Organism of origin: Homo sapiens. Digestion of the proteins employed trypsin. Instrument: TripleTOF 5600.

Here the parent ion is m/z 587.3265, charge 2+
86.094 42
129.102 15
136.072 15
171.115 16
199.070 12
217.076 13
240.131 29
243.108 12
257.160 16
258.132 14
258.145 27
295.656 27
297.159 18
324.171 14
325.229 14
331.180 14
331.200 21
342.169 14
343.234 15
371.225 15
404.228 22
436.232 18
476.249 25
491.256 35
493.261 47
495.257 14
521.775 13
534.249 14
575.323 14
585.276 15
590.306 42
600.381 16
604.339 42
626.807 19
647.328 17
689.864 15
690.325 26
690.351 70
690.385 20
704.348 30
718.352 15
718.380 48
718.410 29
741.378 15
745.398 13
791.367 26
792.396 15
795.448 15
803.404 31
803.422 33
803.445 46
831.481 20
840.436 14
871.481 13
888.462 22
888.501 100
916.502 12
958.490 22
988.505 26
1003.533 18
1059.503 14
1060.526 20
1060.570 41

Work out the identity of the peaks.
690.351 is y6 | 493.261 is y9-H2O++ | 86.094 is L/I immonium | 1060.570 is y10 | 803.422 is y7 | 240.131 is b3-H2O | 258.145 is b3 | 476.249 is y4 | 1003.533 is y9 | 171.115 is b2 | 371.225 is b4 | 129.102 is y1-H2O | 343.234 is a4 | 575.323 is y5 | 521.775 is y10-H2O++ | 916.502 is y8

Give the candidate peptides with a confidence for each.
IGSLIDVNQSK
Est. probability: 0.99

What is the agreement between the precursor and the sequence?
Compared with the calculated m/z (587.3273), the error amounts to -1.4 ppm.